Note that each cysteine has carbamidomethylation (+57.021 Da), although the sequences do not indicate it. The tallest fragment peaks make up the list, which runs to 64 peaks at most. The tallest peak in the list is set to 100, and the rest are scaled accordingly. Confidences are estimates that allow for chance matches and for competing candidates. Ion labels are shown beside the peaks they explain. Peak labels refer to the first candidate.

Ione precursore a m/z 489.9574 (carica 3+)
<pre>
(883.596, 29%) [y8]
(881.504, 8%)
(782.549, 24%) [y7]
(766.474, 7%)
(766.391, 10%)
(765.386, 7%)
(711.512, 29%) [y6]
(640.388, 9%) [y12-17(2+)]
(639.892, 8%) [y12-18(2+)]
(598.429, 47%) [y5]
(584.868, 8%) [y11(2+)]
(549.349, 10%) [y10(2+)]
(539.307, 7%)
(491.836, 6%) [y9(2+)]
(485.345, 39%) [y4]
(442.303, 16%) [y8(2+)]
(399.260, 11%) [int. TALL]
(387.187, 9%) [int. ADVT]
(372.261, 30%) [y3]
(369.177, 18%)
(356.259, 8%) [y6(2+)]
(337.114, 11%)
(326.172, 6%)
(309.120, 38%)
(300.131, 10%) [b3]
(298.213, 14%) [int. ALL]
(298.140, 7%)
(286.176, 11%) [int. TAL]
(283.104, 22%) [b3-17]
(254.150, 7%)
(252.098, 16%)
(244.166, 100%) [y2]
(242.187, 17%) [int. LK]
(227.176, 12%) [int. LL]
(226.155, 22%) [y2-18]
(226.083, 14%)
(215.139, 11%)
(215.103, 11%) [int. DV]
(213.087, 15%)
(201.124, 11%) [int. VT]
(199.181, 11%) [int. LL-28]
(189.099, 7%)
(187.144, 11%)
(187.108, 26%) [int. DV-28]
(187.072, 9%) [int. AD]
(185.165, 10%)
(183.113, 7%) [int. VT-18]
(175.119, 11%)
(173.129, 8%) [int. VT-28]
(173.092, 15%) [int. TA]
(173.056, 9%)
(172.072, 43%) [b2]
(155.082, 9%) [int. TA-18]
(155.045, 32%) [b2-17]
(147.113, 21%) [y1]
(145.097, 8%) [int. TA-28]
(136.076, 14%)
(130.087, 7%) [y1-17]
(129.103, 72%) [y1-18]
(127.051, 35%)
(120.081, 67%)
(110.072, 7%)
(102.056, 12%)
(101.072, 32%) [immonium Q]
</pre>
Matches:
1) GNQADVTALLLKPK 0.99
Modifications: none; Precursor error: +3.2 ppm; Cleavages seen: 12 of 13; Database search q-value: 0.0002

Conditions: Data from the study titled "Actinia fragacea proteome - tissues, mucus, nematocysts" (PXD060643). Source organism: Actinia fragacea. Experimental condition: extract: SDT buffer protein extract, trypsin digest. Proteins were digested with trypsin. Fragmentation was carried out by HCD, with Q Exactive HF as the instrument.